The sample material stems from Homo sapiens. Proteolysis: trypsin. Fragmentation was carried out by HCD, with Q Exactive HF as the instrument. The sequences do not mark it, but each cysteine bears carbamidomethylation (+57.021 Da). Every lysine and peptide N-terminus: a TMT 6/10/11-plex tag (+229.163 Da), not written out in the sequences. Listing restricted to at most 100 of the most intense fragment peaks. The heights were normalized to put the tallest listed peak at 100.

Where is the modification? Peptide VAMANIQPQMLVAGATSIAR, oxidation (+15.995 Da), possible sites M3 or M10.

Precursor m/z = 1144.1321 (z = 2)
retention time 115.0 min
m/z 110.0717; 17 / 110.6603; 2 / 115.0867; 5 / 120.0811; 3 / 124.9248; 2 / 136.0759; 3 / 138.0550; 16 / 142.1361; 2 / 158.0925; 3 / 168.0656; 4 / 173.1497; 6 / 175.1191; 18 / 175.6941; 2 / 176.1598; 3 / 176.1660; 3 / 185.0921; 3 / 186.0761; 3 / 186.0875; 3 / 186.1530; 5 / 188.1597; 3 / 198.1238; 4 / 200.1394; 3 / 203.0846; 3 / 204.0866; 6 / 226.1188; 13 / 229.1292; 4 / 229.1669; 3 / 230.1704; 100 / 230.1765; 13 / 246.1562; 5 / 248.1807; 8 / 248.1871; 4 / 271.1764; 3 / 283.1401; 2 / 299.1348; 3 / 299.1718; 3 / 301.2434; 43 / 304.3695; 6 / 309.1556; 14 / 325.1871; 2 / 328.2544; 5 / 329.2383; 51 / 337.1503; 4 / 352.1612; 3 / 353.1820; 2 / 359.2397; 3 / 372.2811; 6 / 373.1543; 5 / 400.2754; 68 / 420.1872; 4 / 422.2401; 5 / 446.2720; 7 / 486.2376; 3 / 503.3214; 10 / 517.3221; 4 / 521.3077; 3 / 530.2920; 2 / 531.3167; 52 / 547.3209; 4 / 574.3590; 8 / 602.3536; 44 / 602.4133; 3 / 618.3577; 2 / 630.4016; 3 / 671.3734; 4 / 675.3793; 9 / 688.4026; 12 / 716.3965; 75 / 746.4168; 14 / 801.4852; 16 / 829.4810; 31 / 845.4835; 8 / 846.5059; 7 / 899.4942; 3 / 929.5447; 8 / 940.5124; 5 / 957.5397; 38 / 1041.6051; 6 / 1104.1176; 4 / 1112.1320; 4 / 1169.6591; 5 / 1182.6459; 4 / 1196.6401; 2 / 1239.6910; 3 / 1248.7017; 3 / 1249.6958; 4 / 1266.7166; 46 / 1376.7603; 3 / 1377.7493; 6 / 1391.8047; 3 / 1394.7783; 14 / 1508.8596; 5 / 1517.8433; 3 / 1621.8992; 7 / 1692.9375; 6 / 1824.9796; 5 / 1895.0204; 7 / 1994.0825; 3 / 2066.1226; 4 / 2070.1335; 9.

Checked against b3 at 531.3167, b4 at 602.3536 and b5 at 716.3965: M10 fits, no fit for M3. Assigned site M10: VAMANIQPQM[Oxidation]LVAGATSIAR.

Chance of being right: 0.99
Ion assignments: 230.1704 -> cleaved tag | 716.3965 -> b5 | 400.2754 -> b2 | 531.3167 -> b3 | 329.2383 -> b1 | 1266.7166 -> y13-64 | 602.3536 -> b4 | 301.2434 -> a1 | 957.5397 -> b7 | 829.4810 -> b6 | 175.1191 -> y1 | 801.4852 -> a6 | 1394.7783 -> y14-64 | 746.4168 -> y8 | 226.1188 -> internal QP | 688.4026 -> a5 | 503.3214 -> a3 | 675.3793 -> y7 | 929.5447 -> a7 | 845.4835 -> y9 | 574.3590 -> a4 | 446.2720 -> y4 | 1621.8992 -> y16-64 | 1895.0204 -> y19-64 | 372.2811 -> a2 | 1041.6051 -> y11-64 | 1692.9375 -> y17-64 | 373.1543 -> internal PQM[Oxidation] | 246.1562 -> y2 | 1169.6591 -> y12-64 | 940.5124 -> b7-17 | 229.1292 -> y2-17 | 198.1238 -> internal QP-28 | 1182.6459 -> b9 | 1112.1320 -> precursor-64^2 | 547.3209 -> y5 | 486.2376 -> internal PQM[Oxidation]L | 359.2397 -> y3 | 299.1718 -> internal ANI | 158.0925 -> y1-17 | 186.0875 -> internal AN | 203.0846 -> internal AM | 530.2920 -> y5-17 | 618.3577 -> y6